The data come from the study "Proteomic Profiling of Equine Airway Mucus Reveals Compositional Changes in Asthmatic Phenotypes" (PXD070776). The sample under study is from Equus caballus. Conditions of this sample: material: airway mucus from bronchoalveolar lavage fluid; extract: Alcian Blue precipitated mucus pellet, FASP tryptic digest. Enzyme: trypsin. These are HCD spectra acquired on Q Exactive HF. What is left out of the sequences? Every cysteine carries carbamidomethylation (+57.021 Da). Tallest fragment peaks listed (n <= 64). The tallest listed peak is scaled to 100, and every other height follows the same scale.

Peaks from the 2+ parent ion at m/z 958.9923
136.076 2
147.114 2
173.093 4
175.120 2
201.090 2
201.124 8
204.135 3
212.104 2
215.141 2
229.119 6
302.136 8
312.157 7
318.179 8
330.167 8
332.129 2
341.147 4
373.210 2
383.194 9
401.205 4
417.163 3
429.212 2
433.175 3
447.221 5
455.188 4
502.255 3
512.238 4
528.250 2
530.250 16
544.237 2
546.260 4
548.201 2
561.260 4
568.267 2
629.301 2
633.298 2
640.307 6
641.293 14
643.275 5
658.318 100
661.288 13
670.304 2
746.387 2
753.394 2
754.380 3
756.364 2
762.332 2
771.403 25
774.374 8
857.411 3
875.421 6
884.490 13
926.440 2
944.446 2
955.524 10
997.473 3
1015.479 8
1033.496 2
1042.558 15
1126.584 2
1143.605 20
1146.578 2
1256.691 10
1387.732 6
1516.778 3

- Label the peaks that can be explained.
  - 147.114: y_1 +K
- 204.135: y_2 +G
- 318.179: y_3 +N
- 447.221: y_4 +E
- 561.260: y_5 +N
- 658.318: y_6 +P
- 771.403: y_7 +L
- 884.490: y_8 +L
- 955.524: y_9 +A
- 1042.558: y_10 +S
- 1143.605: y_11 +T
- 1256.691: y_12 +L
- 1387.732: y_13 +M
- 1516.778: y_14 +E
- 229.119: b_2 +DI
- 330.167: b_3 +T
- 401.205: b_4 +A
- 530.250: b_5 +E
- 661.288: b_6 +M
- 774.374: b_7 +L
- 875.421: b_8 +T
- 1033.496: b_10 +SA
- 1146.578: b_11 +L
- 429.212: y_4-H2O
- 544.237: y_5-NH3
- 640.307: y_6-H2O
- 641.293: y_6-NH3
- 753.394: y_7-H2O
- 754.380: y_7-NH3
- 1126.584: y_11-NH3
- 312.157: b_3-H2O
- 383.194: b_4-H2O
- 512.238: b_5-H2O
- 643.275: b_6-H2O
- 756.364: b_7-H2O
- 857.411: b_8-H2O
- 944.446: b_9-H2O
- 1015.479: b_10-H2O
- 201.124: a_2
- 373.210: a_4
- 502.255: a_5
- 633.298: a_6
- 173.093: int. TA
- 201.090: int. AE
- 212.104: int. PN
- 215.141: int. IT
- 302.136: int. TAE
- 332.129: int. AEM
- 341.147: int. PNE
- 433.175: int. TAEM
- 455.188: int. PNEN

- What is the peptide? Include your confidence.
  DITAEMLTSALLPNENGK
Confidence: very strong
Lower-ranked matches: none close

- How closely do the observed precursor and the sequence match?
  The theoretical value, m/z 958.9853, yields a relative error of +7.3 ppm.

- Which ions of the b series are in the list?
  b2, b3, b4, b5, b6, b7, b8, b10 and b11.

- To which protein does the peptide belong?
  Lipid-binding serum glycoprotein N-terminal domain-containing protein (LOC106782421, A0A9L0TF36), residues 423 to 440.

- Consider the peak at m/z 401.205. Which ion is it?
  At m/z 401.205 the ion is b_4, which denotes the first 4 residues (DITA), charge 1+.